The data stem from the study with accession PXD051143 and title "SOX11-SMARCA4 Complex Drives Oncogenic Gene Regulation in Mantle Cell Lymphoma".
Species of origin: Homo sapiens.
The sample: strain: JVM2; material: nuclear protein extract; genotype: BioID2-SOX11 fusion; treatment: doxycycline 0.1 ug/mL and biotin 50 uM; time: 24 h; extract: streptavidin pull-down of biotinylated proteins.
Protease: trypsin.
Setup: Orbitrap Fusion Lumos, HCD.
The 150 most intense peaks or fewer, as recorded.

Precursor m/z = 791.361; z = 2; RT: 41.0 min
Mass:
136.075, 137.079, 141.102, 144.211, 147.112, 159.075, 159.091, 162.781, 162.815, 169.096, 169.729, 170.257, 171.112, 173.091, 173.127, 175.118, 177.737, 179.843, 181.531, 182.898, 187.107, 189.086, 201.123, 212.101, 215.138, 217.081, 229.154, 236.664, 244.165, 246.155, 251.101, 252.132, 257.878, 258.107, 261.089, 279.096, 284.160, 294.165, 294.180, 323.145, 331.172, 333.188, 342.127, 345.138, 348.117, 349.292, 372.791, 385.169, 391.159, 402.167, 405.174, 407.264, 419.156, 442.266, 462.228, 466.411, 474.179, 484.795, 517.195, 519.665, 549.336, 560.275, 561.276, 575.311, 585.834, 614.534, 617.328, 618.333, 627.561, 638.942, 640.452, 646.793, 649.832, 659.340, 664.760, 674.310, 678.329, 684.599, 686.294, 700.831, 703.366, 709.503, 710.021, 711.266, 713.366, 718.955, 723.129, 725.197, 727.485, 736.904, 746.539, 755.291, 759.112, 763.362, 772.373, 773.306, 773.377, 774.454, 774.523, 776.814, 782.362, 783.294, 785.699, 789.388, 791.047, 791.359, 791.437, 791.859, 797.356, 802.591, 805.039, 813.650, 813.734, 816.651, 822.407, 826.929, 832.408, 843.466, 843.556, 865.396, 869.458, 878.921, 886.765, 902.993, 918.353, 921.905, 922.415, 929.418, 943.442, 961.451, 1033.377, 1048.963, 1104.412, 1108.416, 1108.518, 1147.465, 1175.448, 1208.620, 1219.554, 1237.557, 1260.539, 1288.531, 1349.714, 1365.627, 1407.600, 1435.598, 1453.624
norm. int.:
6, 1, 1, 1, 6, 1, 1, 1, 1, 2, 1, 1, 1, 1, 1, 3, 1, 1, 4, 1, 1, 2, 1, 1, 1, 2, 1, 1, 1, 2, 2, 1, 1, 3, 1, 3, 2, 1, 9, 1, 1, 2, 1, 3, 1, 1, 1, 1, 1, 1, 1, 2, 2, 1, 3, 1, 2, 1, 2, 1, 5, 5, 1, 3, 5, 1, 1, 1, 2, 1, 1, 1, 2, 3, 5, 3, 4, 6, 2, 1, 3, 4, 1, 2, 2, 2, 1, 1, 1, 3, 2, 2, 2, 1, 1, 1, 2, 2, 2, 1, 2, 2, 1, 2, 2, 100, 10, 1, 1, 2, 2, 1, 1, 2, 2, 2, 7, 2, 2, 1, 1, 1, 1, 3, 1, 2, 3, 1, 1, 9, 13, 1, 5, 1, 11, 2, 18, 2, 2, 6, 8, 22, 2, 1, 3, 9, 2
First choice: (pyro)-QDYNREEDAALFK
Confidence: confident, 99%
Alternatives: none in contention
Cleavages seen: 7 of 12
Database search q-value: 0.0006
Residues the ladder does not order: Q1-D2, Y3-E7
What each peak is:
- 147.112: y1
- 294.180: y2
- 407.264: y3
- 549.336: y5
- 678.329: y11(2+)
- 918.353: b7
- 1033.377: b8
- 517.195: b8(2+)
- 1104.412: b9
- 1175.448: b10
- 1288.531: b11
- 1435.598: b12
- 1147.465: a10
- 1260.539: a11
- 1407.600: a12
- 782.362: p-H2O(2+)
- 791.359: p(2+)
- 258.107: DAA internal
- 136.075: imm. Y
- 137.079: imm. Y+i
- 791.859: p(2+)+i